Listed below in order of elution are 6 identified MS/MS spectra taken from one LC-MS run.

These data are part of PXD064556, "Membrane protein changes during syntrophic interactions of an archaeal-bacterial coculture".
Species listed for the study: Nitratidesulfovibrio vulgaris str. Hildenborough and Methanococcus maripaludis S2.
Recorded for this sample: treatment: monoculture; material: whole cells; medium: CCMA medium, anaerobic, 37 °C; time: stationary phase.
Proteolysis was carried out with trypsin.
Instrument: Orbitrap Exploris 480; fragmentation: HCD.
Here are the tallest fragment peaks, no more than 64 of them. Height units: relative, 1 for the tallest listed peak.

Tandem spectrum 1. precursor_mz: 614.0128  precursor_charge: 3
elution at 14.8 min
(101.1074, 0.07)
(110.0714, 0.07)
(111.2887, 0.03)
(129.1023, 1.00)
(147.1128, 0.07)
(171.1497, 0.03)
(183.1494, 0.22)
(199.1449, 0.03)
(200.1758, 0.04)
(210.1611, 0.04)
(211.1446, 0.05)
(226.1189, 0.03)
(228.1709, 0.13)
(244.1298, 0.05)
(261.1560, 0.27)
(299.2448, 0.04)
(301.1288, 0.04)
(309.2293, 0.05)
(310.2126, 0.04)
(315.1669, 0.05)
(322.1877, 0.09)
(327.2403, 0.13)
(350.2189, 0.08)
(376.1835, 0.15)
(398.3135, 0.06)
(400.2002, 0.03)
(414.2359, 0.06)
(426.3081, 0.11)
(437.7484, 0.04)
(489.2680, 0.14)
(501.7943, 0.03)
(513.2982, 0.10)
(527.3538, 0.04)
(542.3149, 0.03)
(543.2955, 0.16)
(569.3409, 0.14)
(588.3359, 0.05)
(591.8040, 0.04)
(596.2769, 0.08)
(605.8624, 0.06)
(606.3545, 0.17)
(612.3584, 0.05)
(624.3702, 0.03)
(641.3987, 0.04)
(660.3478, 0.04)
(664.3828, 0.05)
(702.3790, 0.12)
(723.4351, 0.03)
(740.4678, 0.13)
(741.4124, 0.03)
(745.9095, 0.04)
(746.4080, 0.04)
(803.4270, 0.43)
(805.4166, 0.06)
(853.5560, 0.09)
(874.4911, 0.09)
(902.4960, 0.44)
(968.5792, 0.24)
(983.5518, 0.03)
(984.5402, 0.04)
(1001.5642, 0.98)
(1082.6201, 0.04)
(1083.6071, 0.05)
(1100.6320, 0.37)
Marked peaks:
imm. K: 101.1074
imm. H: 110.0714
b3: 350.2189
y8^2+: 437.7484
y9^2+: 501.7943
y14^3+: 543.2955
y5: 569.3409
y12^2+: 664.3828
y13^2+: 745.9095
y13^2+ 13C: 746.4080
y8: 874.4911
Top hit: LVHYVPEKPAHPSIPR (prob. 0.90)
Share of listed intensity explained: 10%; Backbone bonds with an ion: 6 of 15
Likely co-fragmented peptide: KVVVTNVIDNK/2 at m/z 614.87, with y1 147.1128, b2 228.1709, y2 261.1560, b3 327.2403, y3 376.1835, b4 426.3081, y4 489.2680, b5 527.3538, y5 588.3359, b6 641.3987, y6 702.3790, b7 740.4678, y7 803.4270, b8 853.5560, y8 902.4960, b9 968.5792, y9 1001.5642, b10 1082.6201, y10 1100.6320

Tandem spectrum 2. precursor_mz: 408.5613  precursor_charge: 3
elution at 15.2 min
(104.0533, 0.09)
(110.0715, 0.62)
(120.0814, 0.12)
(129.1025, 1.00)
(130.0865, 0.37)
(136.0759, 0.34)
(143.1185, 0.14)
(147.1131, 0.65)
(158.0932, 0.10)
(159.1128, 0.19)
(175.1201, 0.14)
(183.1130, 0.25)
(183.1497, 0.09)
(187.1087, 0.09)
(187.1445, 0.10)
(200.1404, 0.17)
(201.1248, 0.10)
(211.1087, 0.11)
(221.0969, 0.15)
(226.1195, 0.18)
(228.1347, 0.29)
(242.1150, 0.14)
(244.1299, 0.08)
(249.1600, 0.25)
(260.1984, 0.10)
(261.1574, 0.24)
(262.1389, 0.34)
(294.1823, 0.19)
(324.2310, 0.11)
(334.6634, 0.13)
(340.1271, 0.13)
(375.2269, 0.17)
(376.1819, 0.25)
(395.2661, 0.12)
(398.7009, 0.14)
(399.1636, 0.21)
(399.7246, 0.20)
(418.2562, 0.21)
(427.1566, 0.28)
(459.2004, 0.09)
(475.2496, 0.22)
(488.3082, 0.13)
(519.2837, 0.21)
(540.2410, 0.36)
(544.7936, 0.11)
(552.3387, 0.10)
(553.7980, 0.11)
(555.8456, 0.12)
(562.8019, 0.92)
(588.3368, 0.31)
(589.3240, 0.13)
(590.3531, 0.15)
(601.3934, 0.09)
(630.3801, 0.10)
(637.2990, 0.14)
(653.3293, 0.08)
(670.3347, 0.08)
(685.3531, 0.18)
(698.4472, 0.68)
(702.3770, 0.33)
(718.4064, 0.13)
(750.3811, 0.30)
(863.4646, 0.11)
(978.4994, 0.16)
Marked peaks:
imm. H: 110.0715
y1-H2O: 129.1025
y1-NH3: 130.0865
y1: 147.1131
a2: 159.1128
b2: 187.1087
y2-H2O: 244.1299
y2: 262.1389
internal PIL: 324.2310
internal SDH: 340.1271
y3: 375.2269
y7^2+: 418.2562
internal SSDH: 427.1566
y4: 488.3082
y9^2+: 519.2837
internal PILID: 552.3387
y10-H2O^2+: 553.7980
y10^2+: 562.8019
y5: 601.3934
y6: 698.4472
Top hit: VSSDHPILIDK (prob. 0.99)
Share of listed intensity explained: 47%; Backbone bonds with an ion: 9 of 10

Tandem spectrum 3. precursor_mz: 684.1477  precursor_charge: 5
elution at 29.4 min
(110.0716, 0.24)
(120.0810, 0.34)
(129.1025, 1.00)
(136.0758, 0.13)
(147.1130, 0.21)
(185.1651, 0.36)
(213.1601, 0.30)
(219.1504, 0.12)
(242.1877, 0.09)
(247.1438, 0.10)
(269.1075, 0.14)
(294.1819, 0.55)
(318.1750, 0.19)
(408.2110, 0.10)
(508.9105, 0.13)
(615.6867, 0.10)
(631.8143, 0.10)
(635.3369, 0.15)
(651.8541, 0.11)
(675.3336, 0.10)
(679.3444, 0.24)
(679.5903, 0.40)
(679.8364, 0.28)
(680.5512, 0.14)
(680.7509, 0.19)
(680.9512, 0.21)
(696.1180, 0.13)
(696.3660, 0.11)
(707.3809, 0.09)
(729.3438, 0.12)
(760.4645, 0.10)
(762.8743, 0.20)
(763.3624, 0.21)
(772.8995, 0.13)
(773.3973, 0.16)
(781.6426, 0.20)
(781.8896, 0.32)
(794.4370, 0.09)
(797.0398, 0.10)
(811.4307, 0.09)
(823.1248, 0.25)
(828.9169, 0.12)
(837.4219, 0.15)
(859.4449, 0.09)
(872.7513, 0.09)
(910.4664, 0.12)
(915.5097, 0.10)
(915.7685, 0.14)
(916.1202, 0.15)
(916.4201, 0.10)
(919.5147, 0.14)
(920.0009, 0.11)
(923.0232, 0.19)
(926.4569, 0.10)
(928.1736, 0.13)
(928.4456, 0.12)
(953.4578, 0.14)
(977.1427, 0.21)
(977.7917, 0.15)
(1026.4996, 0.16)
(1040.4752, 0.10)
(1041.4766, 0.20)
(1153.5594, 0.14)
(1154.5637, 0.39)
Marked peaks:
imm. H: 110.0716
imm. F: 120.0810
y1-H2O: 129.1025
y1: 147.1130
b2: 242.1877
y2: 294.1819
y13^3+: 508.9105
precursor-H2O^5+: 680.5512
precursor-NH3^5+: 680.7509
precursor-NH3^5+ 13C: 680.9512
y21^3+: 797.0398
y23^3+: 872.7513
y24^3+: 915.7685
y25^3+: 953.4578
y26^3+: 977.1427
Top hit: KIVFALENLGFHVEASHHEVAEGQHEVDFK (prob. 0.90)
Share of listed intensity explained: 32%; Backbone bonds with an ion: 9 of 29

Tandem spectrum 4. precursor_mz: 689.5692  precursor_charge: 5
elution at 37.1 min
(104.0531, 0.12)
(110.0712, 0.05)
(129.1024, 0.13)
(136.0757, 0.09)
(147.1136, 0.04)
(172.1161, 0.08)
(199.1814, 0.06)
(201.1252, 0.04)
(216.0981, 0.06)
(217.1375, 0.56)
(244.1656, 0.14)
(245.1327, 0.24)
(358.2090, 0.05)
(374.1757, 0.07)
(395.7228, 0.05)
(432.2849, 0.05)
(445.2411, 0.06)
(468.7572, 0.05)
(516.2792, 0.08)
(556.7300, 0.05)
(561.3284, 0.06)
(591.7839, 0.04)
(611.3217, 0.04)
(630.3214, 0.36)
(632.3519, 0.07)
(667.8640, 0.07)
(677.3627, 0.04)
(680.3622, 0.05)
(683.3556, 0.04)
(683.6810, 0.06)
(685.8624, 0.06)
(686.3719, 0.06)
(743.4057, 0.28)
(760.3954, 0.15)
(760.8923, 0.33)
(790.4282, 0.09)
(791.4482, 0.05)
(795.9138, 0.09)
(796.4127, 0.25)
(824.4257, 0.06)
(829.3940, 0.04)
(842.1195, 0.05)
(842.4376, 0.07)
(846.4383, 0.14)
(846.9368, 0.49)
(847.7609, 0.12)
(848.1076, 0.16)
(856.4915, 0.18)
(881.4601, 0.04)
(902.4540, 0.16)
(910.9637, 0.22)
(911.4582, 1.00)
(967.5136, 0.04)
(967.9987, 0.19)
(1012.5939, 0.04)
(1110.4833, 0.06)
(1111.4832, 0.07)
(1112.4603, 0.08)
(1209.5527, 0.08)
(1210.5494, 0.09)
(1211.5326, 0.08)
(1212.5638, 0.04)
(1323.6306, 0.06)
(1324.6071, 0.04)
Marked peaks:
imm. H: 110.0712
y1-H2O: 129.1024
imm. Y: 136.0757
y1: 147.1136
y2-NH3: 201.1252
b2: 216.0981
y8^2+: 395.7228
y4: 432.2849
b8^2+: 468.7572
y5: 561.3284
y6: 632.3519
b12-NH3^2+: 677.3627
b6-NH3: 683.3556
b12^2+: 685.8624
y8: 790.4282
y15^2+: 791.4482
b14^2+: 824.4257
b22^3+: 847.7609
Top hit: SQKWGLVHIYASYNNTILHVTDLTGAETIAK (prob. 0.90)
Share of listed intensity explained: 15%; Backbone bonds with an ion: 11 of 30

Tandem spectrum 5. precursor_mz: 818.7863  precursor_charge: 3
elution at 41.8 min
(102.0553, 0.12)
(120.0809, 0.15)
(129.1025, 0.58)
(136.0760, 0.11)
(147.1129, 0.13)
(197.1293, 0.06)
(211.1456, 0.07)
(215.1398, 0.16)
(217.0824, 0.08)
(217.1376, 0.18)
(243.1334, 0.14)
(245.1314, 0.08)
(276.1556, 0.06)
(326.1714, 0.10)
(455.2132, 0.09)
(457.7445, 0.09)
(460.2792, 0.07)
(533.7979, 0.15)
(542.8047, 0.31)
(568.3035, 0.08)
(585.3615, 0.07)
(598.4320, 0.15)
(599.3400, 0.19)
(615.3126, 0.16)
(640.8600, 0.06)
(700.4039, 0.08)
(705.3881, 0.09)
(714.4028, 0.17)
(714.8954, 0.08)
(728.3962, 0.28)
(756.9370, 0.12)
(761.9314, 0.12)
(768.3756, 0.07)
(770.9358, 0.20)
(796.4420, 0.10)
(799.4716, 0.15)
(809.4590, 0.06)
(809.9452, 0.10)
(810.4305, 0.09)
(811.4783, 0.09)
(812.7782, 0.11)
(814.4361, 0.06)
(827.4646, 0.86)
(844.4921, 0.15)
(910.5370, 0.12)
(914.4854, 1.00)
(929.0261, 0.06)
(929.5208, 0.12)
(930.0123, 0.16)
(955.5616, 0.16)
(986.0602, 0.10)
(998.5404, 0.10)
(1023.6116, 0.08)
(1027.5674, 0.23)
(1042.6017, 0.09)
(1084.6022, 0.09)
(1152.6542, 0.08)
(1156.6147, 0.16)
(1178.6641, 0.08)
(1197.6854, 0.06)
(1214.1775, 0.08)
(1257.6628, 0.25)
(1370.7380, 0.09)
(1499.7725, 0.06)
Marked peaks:
imm. E: 102.0553
y1-H2O: 129.1025
y1: 147.1129
internal PV: 197.1293
internal LP: 211.1456
internal LT: 215.1398
internal SE: 217.0824
internal EL: 243.1334
y2: 276.1556
internal PVE: 326.1714
internal PVEE: 455.2132
y8^2+: 457.7445
y4: 460.2792
b9-H2O^2+: 533.7979
b9^2+: 542.8047
b10^2+: 599.3400
b5: 615.3126
b11-H2O^2+: 640.8600
a6: 700.4039
b12-H2O^2+: 705.3881
b12^2+: 714.4028
b6: 728.3962
b13-H2O^2+: 761.9314
b13^2+: 770.9358
a7: 799.4716
b7-H2O: 809.4590
b7-NH3: 810.4305
precursor-H2O^3+: 812.7782
y14^2+: 814.4361
b7: 827.4646
y8: 914.4854
b8: 955.5616
y9: 1027.5674
b9: 1084.6022
y10: 1156.6147
b10: 1197.6854
y11: 1257.6628
y12: 1370.7380
y13: 1499.7725
Top hit: RLSEELVKELTELPVEELAEK (prob. 0.99)
Share of listed intensity explained: 73%; Backbone bonds with an ion: 12 of 20

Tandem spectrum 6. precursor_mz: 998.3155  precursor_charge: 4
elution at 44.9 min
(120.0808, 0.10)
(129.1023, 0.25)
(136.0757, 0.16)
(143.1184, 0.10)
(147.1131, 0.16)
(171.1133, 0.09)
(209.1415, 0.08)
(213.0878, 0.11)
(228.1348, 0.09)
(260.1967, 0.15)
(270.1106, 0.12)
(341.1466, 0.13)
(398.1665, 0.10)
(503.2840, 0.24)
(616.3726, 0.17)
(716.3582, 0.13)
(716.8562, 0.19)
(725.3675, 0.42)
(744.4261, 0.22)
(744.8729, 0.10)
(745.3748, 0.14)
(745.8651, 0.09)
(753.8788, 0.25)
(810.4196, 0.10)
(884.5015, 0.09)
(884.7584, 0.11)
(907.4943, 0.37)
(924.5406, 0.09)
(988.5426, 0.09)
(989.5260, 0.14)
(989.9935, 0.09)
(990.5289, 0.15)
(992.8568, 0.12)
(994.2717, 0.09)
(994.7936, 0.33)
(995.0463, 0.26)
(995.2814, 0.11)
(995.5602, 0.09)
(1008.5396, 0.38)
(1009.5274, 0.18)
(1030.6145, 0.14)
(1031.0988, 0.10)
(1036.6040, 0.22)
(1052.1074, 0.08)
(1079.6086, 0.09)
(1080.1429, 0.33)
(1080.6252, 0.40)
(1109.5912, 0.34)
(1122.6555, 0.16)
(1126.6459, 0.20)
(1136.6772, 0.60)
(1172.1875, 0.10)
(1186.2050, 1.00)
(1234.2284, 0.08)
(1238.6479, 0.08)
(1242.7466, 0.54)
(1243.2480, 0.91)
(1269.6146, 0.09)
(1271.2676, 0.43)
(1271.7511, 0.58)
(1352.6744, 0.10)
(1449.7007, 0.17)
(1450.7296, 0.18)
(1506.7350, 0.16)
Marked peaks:
y1-H2O: 129.1023
imm. Y: 136.0757
a2: 143.1184
y1: 147.1131
b2: 171.1133
internal PD: 213.0878
internal IN: 228.1348
y2: 260.1967
internal GPD: 270.1106
internal PDQ: 341.1466
internal GPDQ: 398.1665
y4: 503.2840
y5: 616.3726
y12-H2O^2+: 716.3582
y12-NH3^2+: 716.8562
y12^2+: 725.3675
y6: 744.4261
y13-H2O^2+: 744.8729
y13-NH3^2+: 745.3748
y13^2+: 753.8788
y14^2+: 810.4196
y7: 907.4943
b17^2+: 924.5406
y8-H2O: 990.5289
y8: 1008.5396
b20^2+: 1080.1429
y9: 1109.5912
b11: 1126.6459
b21^2+: 1136.6772
b22^2+: 1186.2050
b23-NH3^2+: 1234.2284
b23^2+: 1242.7466
b23^2+ 13C: 1243.2480
b24^2+: 1271.2676
y11: 1352.6744
y13: 1506.7350
Top hit: AVLGSLTNKLEPILEIRPDVIVLGPDQTTYQINELK (prob. 0.90)
Share of listed intensity explained: 68%; Backbone bonds with an ion: 17 of 35